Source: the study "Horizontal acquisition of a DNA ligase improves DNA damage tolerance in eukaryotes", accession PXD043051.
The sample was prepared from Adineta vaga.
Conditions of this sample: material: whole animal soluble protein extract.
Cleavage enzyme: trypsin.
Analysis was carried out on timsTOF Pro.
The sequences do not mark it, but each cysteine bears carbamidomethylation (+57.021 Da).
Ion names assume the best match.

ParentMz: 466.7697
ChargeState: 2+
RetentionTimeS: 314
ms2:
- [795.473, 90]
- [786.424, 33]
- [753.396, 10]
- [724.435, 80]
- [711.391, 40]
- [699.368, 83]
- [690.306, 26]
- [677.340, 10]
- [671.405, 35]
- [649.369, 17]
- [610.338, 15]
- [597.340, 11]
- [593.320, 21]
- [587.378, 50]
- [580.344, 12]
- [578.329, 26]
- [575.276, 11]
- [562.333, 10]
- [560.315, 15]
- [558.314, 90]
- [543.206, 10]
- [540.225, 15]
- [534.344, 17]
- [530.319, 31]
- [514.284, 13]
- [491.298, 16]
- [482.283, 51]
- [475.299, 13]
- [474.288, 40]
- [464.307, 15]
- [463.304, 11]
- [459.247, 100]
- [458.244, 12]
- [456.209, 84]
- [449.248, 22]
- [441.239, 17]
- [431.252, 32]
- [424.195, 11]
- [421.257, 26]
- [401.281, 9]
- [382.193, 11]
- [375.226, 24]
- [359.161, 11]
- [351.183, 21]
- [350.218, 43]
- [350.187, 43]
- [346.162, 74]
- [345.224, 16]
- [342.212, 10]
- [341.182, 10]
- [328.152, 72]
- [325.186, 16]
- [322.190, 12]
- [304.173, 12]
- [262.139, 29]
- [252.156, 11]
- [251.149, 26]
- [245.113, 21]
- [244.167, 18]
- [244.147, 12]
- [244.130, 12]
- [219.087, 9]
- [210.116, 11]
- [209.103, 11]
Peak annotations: 262.14 -> y2 +DK, 375.23 -> y3 +L, 474.29 -> y4 +V, 587.38 -> y5 +I, 724.44 -> y6 +H, 795.47 -> y7 +A, 209.10 -> b2 +HA, 346.16 -> b3 +H, 459.25 -> b4 +I, 558.31 -> b5 +V, 671.41 -> b6 +L, 786.42 -> b7 +D, 244.13 -> y2-18, 245.11 -> y2-17, 328.15 -> b3-18, 441.24 -> b4-18, 431.25 -> a4, 530.32 -> a5, 251.15 -> int(HI), 322.19 -> int(AHI), 350.22 -> int(HIV), 421.26 -> int(AHIV), 463.30 -> int(HIVL)
Putative peptide: HAHIVLDK 99%
Monoisotopic mass: 931.5240 Da
Precursor mass error: +1.0 ppm
Backbone bonds with an ion: 7 of 7
Residues the ladder does not order: none